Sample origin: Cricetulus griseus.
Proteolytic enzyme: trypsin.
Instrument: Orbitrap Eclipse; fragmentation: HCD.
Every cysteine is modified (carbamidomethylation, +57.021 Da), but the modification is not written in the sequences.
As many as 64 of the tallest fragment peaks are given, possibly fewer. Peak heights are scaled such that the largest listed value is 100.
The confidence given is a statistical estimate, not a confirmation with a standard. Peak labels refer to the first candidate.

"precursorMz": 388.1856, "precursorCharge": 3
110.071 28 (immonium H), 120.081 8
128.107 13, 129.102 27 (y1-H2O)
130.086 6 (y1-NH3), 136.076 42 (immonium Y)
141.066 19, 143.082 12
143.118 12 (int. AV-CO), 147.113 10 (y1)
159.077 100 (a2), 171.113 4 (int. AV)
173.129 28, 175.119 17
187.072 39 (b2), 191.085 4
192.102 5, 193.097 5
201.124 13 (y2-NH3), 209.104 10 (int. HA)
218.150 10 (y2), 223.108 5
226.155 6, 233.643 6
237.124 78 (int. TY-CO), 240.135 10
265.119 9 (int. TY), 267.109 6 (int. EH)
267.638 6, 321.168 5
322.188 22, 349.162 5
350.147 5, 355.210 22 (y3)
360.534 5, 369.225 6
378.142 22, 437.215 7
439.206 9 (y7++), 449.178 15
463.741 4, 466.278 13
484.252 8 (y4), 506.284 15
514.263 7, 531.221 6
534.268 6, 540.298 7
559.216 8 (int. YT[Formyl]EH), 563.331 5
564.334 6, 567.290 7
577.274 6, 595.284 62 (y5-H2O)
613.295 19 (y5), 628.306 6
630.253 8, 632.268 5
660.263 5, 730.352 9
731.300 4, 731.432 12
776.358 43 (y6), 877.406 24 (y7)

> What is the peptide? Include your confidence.
DAVTYT[Formyl]EHAK
Probability correct: 0.90

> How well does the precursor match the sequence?
The m/z calculates to 388.1840, so the error is +4.1 ppm.